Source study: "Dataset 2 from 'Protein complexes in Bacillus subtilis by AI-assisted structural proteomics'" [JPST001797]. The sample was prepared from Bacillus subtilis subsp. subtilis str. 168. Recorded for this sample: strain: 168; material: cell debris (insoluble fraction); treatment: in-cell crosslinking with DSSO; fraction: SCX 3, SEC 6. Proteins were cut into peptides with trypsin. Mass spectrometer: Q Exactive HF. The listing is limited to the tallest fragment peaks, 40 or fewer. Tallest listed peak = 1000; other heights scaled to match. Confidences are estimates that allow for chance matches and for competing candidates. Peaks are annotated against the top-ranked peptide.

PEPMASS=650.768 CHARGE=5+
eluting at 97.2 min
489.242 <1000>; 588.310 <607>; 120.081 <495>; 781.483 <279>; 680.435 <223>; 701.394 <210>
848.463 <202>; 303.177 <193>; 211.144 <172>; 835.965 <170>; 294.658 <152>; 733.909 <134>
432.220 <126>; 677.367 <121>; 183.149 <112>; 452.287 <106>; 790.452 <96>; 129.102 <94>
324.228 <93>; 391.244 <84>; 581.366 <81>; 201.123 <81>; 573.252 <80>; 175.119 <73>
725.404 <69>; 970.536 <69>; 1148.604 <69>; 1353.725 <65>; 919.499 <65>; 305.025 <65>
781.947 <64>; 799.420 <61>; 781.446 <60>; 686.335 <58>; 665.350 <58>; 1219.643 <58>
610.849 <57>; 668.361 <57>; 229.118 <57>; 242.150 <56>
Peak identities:
y1 +R: 175.12
y2 +Q: 303.18
y3 +E: 432.22
y4 +G: 489.24
y5 +V: 588.31
y5 2+: 294.66
y6 +L: 701.39
y7 +F: 848.46
y8 +A: 919.50
y11 +GAT: 1148.60
y12 +A: 1219.64
y16 2+: 835.97
b5: 581.37
b6 +V: 680.44
b7 +T: 781.48
b7 2+: 391.24
b13: 1353.73
b13 2+: 677.37
b14 2+ +I: 733.91
b15 2+ +L: 790.45
y13-H2O 2+: 665.35
b12-H2O 2+: 610.85
b13-H2O 2+: 668.36
b15-H2O 2+: 781.45
internal LP-CO: 183.15
internal VT: 201.12
internal LP: 211.14
internal DI: 229.12
internal IQ: 242.15
internal ILP: 324.23
internal PLIQ: 452.29
internal PTSTAD: 573.25
F immonium: 120.08
b15-H2O 2+ M+1: 781.95
Putative peptide: KPELLVTPTSTADILPLIQAGATAFLVGEQR
Estimated confidence: 0.99
Close rivals: nothing close
PTMs: none; Molecular formula: C147H245N37O45; Bonds covered: 16 of 30; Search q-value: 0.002; Organism: Bacillus subtilis; Order not fixed by the main ion series: K1-L5, P8-D13, P16-Q19, G21-T23